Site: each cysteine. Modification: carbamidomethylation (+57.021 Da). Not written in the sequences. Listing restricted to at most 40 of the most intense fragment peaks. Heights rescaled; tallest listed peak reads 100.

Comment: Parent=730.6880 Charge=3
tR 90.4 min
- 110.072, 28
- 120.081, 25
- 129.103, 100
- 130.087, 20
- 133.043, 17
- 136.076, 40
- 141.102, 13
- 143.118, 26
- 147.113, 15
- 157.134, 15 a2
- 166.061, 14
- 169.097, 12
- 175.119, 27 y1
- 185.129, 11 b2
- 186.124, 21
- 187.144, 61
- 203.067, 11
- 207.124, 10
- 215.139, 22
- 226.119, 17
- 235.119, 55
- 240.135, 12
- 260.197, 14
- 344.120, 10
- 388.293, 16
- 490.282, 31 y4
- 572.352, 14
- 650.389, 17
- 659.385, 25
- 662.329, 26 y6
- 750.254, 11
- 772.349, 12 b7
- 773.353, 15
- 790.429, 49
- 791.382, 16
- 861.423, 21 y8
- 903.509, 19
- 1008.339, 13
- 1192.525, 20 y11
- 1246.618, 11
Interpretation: IAQNESELISDEAQGDMALR
Conf.: 0.90
Modified residues: none | Chemical formula: C89H148N26O36S | Calculated mass: 2189.0270 Da | Precursor mass error: +6.9 ppm | Matched intensity: 18% | Backbone bonds with an ion: 7 of 19 | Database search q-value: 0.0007 | Order taken from the database: I1-A2, Q3-E7, S10-E12, A13-Q14, G15-D16, M17-L19

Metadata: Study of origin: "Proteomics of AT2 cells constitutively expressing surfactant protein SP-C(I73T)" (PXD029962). The sample under study is from Mus musculus. AT2 cells isolated, proteins extracted by MPLEx, reduced, alkylated, trypsin digested, C18 desalted; nanoLC (70 cm C18) on Q Exactive HF-X, data-dependent HCD, label-free. The sample: strain: C57BL/6J; material: isolated lung alveolar type 2 cells; genotype: wild type (WT/CreERT). Digestion was done with trypsin. For these spectra the fragmentation method was HCD.